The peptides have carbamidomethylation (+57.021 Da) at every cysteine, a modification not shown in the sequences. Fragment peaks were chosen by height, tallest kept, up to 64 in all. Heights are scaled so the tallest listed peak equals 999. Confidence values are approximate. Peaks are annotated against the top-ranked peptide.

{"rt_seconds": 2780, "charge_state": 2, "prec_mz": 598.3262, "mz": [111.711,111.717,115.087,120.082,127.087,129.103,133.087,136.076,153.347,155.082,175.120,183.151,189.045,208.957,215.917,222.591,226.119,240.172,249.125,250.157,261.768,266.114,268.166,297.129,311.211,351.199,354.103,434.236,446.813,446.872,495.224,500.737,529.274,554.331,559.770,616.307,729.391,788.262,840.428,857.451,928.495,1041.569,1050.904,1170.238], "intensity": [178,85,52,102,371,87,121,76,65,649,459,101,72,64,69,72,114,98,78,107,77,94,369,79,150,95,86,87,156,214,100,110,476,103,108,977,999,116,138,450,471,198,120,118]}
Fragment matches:
ion	m/z
y6	729.39
y5	616.31
b2	155.08
y4	529.27
y8	928.50
y1	175.12
y7	857.45
a2	127.09
b3	268.17
y9	1041.57
y7-NH3	840.43
PQ internal	226.12
b3-H2O	250.16
a3	240.17
Putative peptide: GPLAQLSPQER, confident
Modified residues: none
Theoretical neutral mass: 1194.6357 Da
Error: +1.8 ppm
Cleavages seen: 7 of 10
Protein match: Signal transducer and activator of transcription 5B (STAT5B, P51692)

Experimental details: The sample derives from Homo sapiens. The peptide ions were fragmented by HCD.